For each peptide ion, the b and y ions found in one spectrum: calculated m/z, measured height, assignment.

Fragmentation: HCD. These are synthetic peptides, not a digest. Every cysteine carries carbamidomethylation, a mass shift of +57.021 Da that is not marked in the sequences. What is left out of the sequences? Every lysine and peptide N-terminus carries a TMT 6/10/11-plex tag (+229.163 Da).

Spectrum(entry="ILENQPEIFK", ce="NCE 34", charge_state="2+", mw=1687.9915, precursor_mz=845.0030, mz=[343.254,376.276,456.338,523.344,585.381,636.428,699.424,765.471,827.482,862.524,924.535,990.582,1053.578,1104.625,1166.662,1233.668,1313.730,1346.752], RelativeIntensity=[0.61,0.38,0.34,0.39,0.41,0.22,0.27,0.05,0.72,1.00,0.01,0.10,0.17,0.19,0.12,0.16,0.07,0.21], ann=["b(1)","y(1)","b(2)","y(2)","b(3)","y(3)","b(4)","y(4)","b(5)","y(5)","b(6)","y(6)","b(7)","y(7)","b(8)","y(8)","b(9)","y(9)"])

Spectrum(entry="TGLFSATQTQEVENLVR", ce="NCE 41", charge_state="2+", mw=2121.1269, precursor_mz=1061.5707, mz=[175.119,274.187,331.218,387.271,388.239,501.323,630.357,648.392,729.425,735.424,806.461,907.509,986.527,1035.567,1087.574,1136.615,1316.680,1393.716], RelativeIntensity=[0.66,0.13,0.35,0.06,0.93,1.00,0.13,0.41,0.19,0.31,0.30,0.15,0.06,0.14,0.08,0.06,0.09,0.05], ann=["y(1)","y(2)","b(1)","y(3)","b(2)","b(3)","y(5)","b(4)","y(6)","b(5)","b(6)","b(7)","y(8)","b(8)","y(9)","b(9)","y(11)","b(11)"])

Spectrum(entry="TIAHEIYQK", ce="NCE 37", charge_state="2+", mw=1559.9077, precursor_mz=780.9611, mz=[331.218,376.276,444.302,504.334,515.339,523.795,652.398,667.398,780.482,894.525,909.524,1046.583,1117.620,1185.646,1230.704], RelativeIntensity=[0.33,0.33,0.26,0.16,0.33,0.03,0.15,0.29,1.00,0.17,0.19,0.12,0.16,0.07,0.04], ann=["b(1)","y(1)","b(2)","y(2)","b(3)","y(6)++","b(4)","y(3)","y(4)","b(6)","y(5)","y(6)","y(7)","b(8)","y(8)"])

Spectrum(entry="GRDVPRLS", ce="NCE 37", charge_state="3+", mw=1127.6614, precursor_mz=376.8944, mz=[106.050,222.150,236.648,279.664,287.192,329.198,375.235,377.724,472.288,571.356,686.383], RelativeIntensity=[0.09,0.23,0.10,1.00,0.08,0.40,0.08,0.05,0.79,0.23,0.06], ann=["y(1)","b(2)++","y(4)++","b(3)++","b(1)","b(4)++","y(3)","b(5)++","y(4)","y(5)","y(6)"])

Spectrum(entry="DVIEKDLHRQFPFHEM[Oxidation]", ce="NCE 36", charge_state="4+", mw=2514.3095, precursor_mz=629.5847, mz=[166.053,295.096,338.642,345.197,432.155,444.266,522.312,557.350,564.998,579.842,636.384,646.372,676.276,679.327,686.392,695.395,704.914,741.081,782.964,784.095,846.994,920.528,1042.588,1158.677], RelativeIntensity=[0.20,0.08,0.01,0.12,0.11,0.05,0.12,0.03,0.10,0.85,0.11,0.40,0.03,0.08,0.89,1.00,0.06,0.18,0.02,0.06,0.03,0.03,0.07,0.02], ann=["y(1)","y(2)","y(5)++","b(1)","y(3)","b(2)","b(9)+++","b(3)","b(10)+++","b(6)++","b(7)++","b(12)+++","y(5)","y(10)++","b(4)","b(13)+++","b(8)++","b(14)+++","b(9)++","b(15)+++","b(10)++","b(11)++","b(13)++","b(6)"])

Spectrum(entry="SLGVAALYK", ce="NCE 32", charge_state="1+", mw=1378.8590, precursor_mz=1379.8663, mz=[317.202,376.276,430.286,487.308,539.339,586.376,652.423,657.413,723.460,728.450,794.497,841.534,893.566,950.587,1004.598,1063.671], RelativeIntensity=[0.14,0.46,0.14,0.22,0.60,0.39,0.40,0.59,0.45,0.95,0.39,1.00,0.06,0.23,0.48,0.16], ann=["b(1)","y(1)","b(2)","b(3)","y(2)","b(4)","y(3)","b(5)","y(4)","b(6)","y(5)","b(7)","y(6)","y(7)","b(8)","y(8)"])

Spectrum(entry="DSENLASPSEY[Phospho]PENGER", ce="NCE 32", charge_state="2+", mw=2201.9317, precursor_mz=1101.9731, mz=[175.119,345.197,361.183,475.226,561.272,604.269,675.315,701.321,788.399,859.436,944.351,946.468,1130.553,1257.478,1259.595,1344.510,1415.547,1502.625,1728.720,1858.749], RelativeIntensity=[0.37,0.55,0.57,0.25,0.33,0.09,0.44,0.39,0.67,0.83,0.26,1.00,0.08,0.60,0.20,0.36,0.17,0.19,0.09,0.10], ann=["y(1)","b(1)","y(3)","y(4)","b(3)","y(5)","b(4)","y(6)","b(5)","b(6)","y(7)","b(7)","b(9)","y(10)","b(10)","y(11)","y(12)","b(11)","b(13)","y(16)"])

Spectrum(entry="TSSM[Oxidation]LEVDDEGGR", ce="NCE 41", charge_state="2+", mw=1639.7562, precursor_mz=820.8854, mz=[175.119,232.140,289.162,331.218,418.204,505.282,533.231,648.258,652.317,747.327,765.401,876.369,894.444,989.453], RelativeIntensity=[0.23,0.02,0.53,0.27,1.00,0.20,0.77,0.09,0.08,0.22,0.04,0.10,0.08,0.14], ann=["y(1)","y(2)","y(3)","b(1)","y(4)","b(3)","y(5)","y(6)","b(4)","y(7)","b(5)","y(8)","b(6)","y(9)"])

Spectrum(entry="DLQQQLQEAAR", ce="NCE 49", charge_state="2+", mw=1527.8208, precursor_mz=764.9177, mz=[175.119,246.156,317.193,344.193,345.197,446.236,458.281,574.294,586.340,687.378,714.398,815.437,842.457,1184.638], RelativeIntensity=[0.42,0.06,0.13,0.03,1.00,0.04,0.40,0.03,0.39,0.03,0.13,0.02,0.06,0.01], ann=["y(1)","y(2)","y(3)","y(6)++","b(1)","y(4)","b(2)","y(5)","b(3)","y(6)","b(4)","y(7)","b(5)","y(10)"])

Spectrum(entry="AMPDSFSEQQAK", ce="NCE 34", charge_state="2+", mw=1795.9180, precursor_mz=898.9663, mz=[301.207,376.276,432.248,447.313,529.301,575.371,644.328,683.346,703.430,731.360,748.866,832.473,878.428,919.505,965.460,1066.573,1094.503,1153.605,1222.561,1268.632,1350.620,1365.685,1421.657,1496.725], RelativeIntensity=[1.00,0.41,0.96,0.30,0.02,0.21,0.46,0.05,0.17,0.09,0.04,0.08,0.09,0.15,0.05,0.06,0.08,0.22,0.06,0.04,0.05,0.29,0.04,0.06], ann=["b(1)","y(1)","b(2)","y(2)","b(3)","y(3)","b(4)","y(10)++","y(4)","b(5)","y(11)++","y(5)","b(6)","y(6)","b(7)","y(7)","b(8)","y(8)","b(9)","y(9)","b(10)","y(10)","b(11)","y(11)"])

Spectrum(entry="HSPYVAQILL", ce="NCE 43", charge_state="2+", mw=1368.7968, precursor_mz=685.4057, mz=[132.102,245.186,367.229,407.226,442.745,454.261,506.774,551.314,714.377,813.446,884.483,1012.541], RelativeIntensity=[0.03,0.14,0.46,0.76,0.31,0.87,0.04,0.04,1.00,0.43,0.49,0.24], ann=["y(1)","y(2)","b(1)","b(5)++","b(6)++","b(2)","b(7)++","b(3)","b(4)","b(5)","b(6)","b(7)"])

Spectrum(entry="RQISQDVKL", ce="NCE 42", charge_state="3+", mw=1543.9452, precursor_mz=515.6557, mz=[132.102,193.639,257.669,314.211,357.727,386.271,421.756,479.269,489.360,514.330,516.319,528.804,588.428,627.414,703.455,714.446,831.514,842.505,918.546,957.531,1031.630,1056.600], RelativeIntensity=[0.04,0.08,0.14,0.05,0.08,0.18,0.08,1.00,0.46,0.03,0.25,0.07,0.25,0.02,0.12,0.03,0.03,0.01,0.04,0.18,0.01,0.03], ann=["y(1)","b(1)++","b(2)++","b(3)++","b(4)++","b(1)","b(5)++","b(6)++","y(2)","b(2)","y(7)++","b(7)++","y(3)","b(3)","y(4)","b(4)","y(5)","b(5)","y(6)","b(6)","y(7)","b(7)"])

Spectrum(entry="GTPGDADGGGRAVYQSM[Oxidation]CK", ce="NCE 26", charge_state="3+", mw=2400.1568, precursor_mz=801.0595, mz=[287.192,376.276,388.239,536.306,585.789,657.341,728.378,751.376,752.373,770.374,779.887,816.402,843.405,859.918,872.919,898.432,900.426,1007.470,1014.469,1061.496,1340.676,1444.724], RelativeIntensity=[0.21,0.26,0.74,0.21,0.16,0.89,0.11,0.42,0.16,0.11,0.58,0.11,1.00,0.05,0.21,0.11,0.05,0.16,0.05,0.11,0.05,0.11], ann=["b(1)","y(1)","b(2)","y(2)","b(11)++","b(5)","b(6)","y(11)++","b(14)++","y(4)","y(12)++","b(15)++","b(7)","b(16)++","y(14)++","y(5)","b(8)","y(17)++","b(10)","y(6)","b(13)","y(10)"])

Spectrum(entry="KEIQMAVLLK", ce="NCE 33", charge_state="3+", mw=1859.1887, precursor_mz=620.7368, mz=[294.218,358.739,376.276,415.281,479.310,489.360,544.831,580.349,602.444,629.883,686.425,701.512,716.471,742.967,772.549,903.590,957.613,1031.648,1159.691,1258.759], RelativeIntensity=[0.04,0.24,0.46,0.19,0.54,0.51,0.53,0.98,0.45,1.00,0.48,0.33,0.03,0.13,0.23,0.11,0.02,0.08,0.04,0.03], ann=["b(1)++","b(2)++","y(1)","b(3)++","b(4)++","y(2)","b(5)++","b(6)++","y(3)","b(7)++","b(8)++","y(4)","b(2)","b(9)++","y(5)","y(6)","b(4)","y(7)","b(6)","b(7)"])